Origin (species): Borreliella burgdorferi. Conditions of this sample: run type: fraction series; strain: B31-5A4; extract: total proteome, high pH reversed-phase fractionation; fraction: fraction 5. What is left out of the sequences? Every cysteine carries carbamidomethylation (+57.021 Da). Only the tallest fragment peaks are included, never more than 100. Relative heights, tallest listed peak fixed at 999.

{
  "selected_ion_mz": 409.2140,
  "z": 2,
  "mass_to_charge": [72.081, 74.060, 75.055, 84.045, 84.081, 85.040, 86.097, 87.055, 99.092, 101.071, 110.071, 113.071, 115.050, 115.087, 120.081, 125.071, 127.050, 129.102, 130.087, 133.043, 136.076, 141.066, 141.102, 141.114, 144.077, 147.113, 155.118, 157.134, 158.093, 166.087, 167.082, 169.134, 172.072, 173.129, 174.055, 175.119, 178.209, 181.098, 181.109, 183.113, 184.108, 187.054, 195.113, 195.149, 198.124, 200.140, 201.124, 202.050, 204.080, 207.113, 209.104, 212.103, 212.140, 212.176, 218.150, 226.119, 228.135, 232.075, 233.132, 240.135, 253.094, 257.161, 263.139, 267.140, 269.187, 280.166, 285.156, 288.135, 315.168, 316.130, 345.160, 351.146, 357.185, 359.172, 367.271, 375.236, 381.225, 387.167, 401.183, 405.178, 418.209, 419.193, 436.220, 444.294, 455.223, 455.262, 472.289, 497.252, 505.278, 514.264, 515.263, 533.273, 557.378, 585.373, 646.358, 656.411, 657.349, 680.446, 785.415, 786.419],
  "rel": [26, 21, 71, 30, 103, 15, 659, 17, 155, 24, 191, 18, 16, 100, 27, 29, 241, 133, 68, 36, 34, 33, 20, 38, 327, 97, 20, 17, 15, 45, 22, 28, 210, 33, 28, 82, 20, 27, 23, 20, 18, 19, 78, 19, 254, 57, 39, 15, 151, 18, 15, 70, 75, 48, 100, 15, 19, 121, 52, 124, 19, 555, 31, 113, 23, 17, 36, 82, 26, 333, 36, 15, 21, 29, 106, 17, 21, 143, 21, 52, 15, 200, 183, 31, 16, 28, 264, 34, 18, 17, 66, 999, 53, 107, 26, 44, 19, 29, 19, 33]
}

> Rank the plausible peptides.
(ac)-EIPMSAK (0.90)

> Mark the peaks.
84.045 is immonium E-H2O | 84.081 is immonium K-NH3 | 86.097 is immonium L/I | 129.102 is y1-H2O | 130.087 is y1-NH3 | 147.113 is y1 | 200.140 is y2-H2O | 201.124 is y2-NH3 | 218.150 is y2 | 267.140 is y5²⁺ | 315.168 is y6-NH3²⁺ | 316.130 is internal PMS | 387.167 is internal PMSA | 418.209 is y4-H2O | 419.193 is y4-NH3 | 436.220 is y4 | 515.263 is y5-H2O | 533.273 is y5 | 646.358 is y6

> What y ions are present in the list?
y1, y2, y4, y5 and y6.

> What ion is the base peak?
Assignment for m/z 533.273: y5, i.e. the last 5 residues (PMSAK), charge 1+.